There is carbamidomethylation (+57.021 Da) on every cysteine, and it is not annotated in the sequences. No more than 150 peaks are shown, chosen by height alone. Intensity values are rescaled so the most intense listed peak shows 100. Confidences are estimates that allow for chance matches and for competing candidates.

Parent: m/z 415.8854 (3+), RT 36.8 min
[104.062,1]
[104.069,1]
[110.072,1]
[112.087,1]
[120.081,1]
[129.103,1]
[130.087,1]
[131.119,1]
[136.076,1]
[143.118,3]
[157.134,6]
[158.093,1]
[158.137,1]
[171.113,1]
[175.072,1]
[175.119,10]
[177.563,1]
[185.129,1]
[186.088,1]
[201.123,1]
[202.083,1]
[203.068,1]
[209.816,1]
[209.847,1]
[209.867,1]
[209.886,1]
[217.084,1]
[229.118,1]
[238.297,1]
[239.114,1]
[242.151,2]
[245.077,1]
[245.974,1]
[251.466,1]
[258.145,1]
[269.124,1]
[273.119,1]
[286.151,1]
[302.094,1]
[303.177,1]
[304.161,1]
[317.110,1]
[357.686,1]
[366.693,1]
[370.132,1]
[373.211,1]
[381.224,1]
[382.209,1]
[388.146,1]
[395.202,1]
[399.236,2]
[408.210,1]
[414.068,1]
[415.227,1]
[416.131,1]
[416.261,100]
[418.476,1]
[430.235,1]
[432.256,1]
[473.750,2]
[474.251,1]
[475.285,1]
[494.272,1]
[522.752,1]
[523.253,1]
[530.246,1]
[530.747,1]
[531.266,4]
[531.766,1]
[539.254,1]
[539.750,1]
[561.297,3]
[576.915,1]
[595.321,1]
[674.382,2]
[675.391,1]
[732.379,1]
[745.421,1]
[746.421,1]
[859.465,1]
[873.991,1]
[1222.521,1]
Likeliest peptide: ALDSNAIEKER
Conf.: confident
Molecular formula: C51H88N16O20
Precursor error: -1.4 ppm
Bond coverage: 9 of 10
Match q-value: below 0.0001
Observed mass: 1244.634 Da
Residues whose order the peaks leave open: A1-L2
Matched peaks: 112.087 is imm R-NH3 | 157.134 is a2 | 158.093 is y1-NH3 | 158.137 is a2 isotope | 175.072 is int. DS-CO | 175.119 is y1 | 185.129 is b2 | 186.088 is int. NA | 201.123 is int. LD-CO | 202.083 is int. SN | 203.068 is int. DS | 229.118 is int. LD | 258.145 is int. EK | 273.119 is int. SNA | 286.151 is y2-H2O | 304.161 is y2 | 317.110 is int. DSN | 373.211 is y6++ | 388.146 is int. DSNA | 430.235 is y7++ | 432.256 is y3 | 473.750 is y8++ | 474.251 is y8++ isotope | 522.752 is y9-NH3++ | 523.253 is y9-NH3++ isotope | 531.266 is y9++ | 531.766 is y9++ isotope | 561.297 is y4 | 674.382 is y5 | 675.391 is y5 isotope | 745.421 is y6 | 746.421 is y6 isotope | 859.465 is y7

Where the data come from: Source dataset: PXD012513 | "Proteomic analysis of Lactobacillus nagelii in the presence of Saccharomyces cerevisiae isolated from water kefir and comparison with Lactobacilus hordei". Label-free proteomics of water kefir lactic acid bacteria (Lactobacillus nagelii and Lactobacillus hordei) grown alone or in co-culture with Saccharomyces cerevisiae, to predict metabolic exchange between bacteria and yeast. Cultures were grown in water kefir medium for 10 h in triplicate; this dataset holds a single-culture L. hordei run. The sample: organism: Liquorilactobacillus hordei; strain: TMW 1.1822; material: whole culture cells; treatment: none (single culture); time: 10 hour; medium: water kefir medium. Digestion: trypsin. The instrument was Q Exactive HF, and the fragmentation method was HCD.